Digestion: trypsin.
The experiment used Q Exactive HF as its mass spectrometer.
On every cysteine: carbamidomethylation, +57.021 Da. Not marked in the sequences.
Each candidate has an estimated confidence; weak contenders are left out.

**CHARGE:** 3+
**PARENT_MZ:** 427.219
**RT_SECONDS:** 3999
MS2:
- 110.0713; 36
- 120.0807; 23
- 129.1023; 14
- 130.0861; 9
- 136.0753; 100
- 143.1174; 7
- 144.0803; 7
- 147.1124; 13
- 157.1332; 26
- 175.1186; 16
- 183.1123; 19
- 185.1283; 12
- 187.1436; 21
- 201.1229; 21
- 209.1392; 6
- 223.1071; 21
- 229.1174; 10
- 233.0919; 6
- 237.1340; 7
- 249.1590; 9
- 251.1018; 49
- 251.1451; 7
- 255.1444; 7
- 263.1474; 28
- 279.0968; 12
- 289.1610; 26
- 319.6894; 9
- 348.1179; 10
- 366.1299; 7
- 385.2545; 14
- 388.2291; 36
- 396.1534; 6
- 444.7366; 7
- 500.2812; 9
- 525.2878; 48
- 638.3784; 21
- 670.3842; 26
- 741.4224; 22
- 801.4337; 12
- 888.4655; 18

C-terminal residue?
Arginine, written R.

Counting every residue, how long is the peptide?
Peptide length = 11 residues.

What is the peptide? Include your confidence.
LDYSYLHVGGR (confidence 0.99)

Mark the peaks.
{"y1 +R": 175.1186, "y3 +GG": 289.1610, "y4 +V": 388.2291, "y5 +H": 525.2878, "y5++": 263.1474, "y6++ +L": 319.6894, "y7 +Y": 801.4337, "y8 +S": 888.4655, "y8++": 444.7366, "b2 +LD": 229.1174, "a2": 201.1229, "int. HV-CO": 209.1392, "int. YS-CO": 223.1071, "int. YS-H2O": 233.0919, "int. HV": 237.1340, "int. YS": 251.1018, "int. DY": 279.0968, "int. DYS-H2O": 348.1179, "int. DYS": 366.1299, "imm(H)": 110.0713, "imm(Y)": 136.0753}